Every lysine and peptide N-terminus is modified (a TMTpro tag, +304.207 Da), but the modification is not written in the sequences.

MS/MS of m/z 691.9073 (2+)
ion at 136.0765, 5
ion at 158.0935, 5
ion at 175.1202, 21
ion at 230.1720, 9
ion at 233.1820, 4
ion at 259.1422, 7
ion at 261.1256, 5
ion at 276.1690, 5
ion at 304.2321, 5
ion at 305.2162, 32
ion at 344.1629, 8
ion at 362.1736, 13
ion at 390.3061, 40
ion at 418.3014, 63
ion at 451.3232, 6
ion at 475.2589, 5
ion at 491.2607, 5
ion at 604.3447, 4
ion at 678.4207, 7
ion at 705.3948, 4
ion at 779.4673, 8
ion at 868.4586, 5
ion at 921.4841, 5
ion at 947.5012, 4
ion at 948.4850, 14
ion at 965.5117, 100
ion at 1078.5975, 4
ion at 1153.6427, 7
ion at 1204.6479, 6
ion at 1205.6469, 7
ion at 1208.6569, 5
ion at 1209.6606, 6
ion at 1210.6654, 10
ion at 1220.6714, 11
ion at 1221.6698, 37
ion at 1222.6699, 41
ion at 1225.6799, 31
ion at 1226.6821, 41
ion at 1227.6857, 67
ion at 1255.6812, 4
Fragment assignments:
y8: 965.5117
b1: 418.3014
a1: 390.3061
tag ion: 305.2162
y1: 175.1202
y8-17: 948.4850
internal PYT: 362.1736
b4: 779.4673
internal PYT-18: 344.1629
b3: 678.4207
y2-17: 259.1422
imm(Y): 136.0765
y4: 491.2607
internal PYTL: 475.2589
internal PY: 261.1256
y1-17: 158.0935
y7: 868.4586
y2: 276.1690
y6: 705.3948
y8-18: 947.5012
y5: 604.3447
Candidates:
  IPYTLSQTR (0.99)
Mods: only the fixed ones
Molecular formula: C56[13C]7H104N14[15N]2O18
Calculated monoisotopic mass: 1381.7890 Da
Mass error: +8.0 ppm
Bonds covered: 7 of 8
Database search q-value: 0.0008
Protein's organism: Mus musculus
Observed mass: 1381.800 Da
Residues the ladder does not order: S6-Q7

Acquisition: The sample was obtained from Mus musculus. The sample: run type: fraction series; material: hippocampus; fraction: 9. Proteins were digested with trypsin. MS2 spectra: HCD, acquired on Orbitrap Exploris 480.